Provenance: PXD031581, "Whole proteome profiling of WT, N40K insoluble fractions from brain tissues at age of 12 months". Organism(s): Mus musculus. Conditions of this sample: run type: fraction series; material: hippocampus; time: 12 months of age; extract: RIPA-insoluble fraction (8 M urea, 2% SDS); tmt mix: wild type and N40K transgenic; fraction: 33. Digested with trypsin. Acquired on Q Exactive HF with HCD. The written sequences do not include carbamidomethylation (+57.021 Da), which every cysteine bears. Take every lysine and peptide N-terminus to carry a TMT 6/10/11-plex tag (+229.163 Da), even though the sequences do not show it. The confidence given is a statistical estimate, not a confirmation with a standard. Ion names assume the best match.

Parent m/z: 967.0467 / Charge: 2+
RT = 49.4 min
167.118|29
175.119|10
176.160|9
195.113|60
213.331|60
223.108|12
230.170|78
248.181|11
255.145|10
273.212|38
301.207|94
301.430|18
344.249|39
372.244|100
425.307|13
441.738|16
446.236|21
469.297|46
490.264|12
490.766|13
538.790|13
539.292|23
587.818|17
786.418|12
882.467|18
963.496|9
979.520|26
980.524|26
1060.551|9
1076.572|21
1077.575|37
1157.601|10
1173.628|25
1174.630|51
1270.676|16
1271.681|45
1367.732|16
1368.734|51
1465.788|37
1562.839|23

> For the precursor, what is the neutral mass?
In daltons, 1932.079, from (m/z − 1.00728) × 2.

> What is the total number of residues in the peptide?
It contains 17 residues.

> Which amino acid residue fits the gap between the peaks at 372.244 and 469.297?
The peaks are 97.053 apart, matching proline (P) with residue mass 97.053.

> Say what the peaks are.
b2 = 372.244, b1 = 301.207, intact tag = 230.170, internal PP = 195.113, b3 = 469.297, a2 = 344.249, a1 = 273.212, internal PP-CO = 167.118, y9 13C = 980.524, y9 = 979.520, y11 = 1173.628, y4 = 446.236, y10 = 1076.572, y8 = 882.467, y13 = 1367.732, y8^2 = 441.738, y12 = 1270.676, y9^2 13C = 490.766, y10^2 = 538.790, y9^2 = 490.264, y1 = 175.119, y2-NH3 = 255.145

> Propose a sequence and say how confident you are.
AAPPPPPPPPPLESSPR
Estimated confidence: near certain

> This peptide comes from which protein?
E3 ubiquitin-protein ligase UBR4 (Ubr4, A2AN08), residues 606 to 622.